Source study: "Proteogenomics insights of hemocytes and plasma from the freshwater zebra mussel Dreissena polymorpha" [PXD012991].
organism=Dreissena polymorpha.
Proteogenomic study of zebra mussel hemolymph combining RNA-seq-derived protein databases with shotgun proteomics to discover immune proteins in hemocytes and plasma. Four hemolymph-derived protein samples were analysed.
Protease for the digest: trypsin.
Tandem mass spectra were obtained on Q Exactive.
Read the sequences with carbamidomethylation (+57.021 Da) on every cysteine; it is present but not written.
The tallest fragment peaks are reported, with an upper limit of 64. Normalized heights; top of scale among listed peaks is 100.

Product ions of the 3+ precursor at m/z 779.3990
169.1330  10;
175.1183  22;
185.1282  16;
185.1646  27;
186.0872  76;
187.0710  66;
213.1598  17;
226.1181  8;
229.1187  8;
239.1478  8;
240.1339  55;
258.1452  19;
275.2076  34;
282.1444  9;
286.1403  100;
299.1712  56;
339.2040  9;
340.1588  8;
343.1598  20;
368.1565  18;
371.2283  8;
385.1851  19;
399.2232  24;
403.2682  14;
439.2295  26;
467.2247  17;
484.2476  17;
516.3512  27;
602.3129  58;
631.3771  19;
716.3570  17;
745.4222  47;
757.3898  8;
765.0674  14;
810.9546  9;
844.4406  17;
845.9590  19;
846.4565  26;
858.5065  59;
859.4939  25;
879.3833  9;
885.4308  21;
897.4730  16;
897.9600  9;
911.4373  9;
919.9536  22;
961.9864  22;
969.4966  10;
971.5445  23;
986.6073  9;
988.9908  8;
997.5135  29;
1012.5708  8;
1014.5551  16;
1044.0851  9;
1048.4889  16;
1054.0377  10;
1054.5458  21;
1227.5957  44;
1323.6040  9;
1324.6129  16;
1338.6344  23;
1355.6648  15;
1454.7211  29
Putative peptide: GEVLVGGGNVVQGYYKNPEQTK, 90%
Calculated mass: 2335.1808 Da; Backbone bonds with an ion: 10 of 21; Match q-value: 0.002; From protein: long-chain-fatty-acid--CoA ligase (DPMN_141813, A0A9D4GAP9); Location: 517-538; Protein's organism: Dreissena polymorpha; Precursor neutral mass: 2335.175 Da
Identified fragments:
286.1403  b3
187.0710  b2
602.3129  y5
1227.5957  y10
1454.7211  y12
399.2232  b4
1338.6344  y11-NH3
919.9536  y17++
258.1452  a3
844.4406  y7
716.3570  y6
1355.6648  y11
969.4966  y18++
911.4373  y17-NH3++
371.2283  a4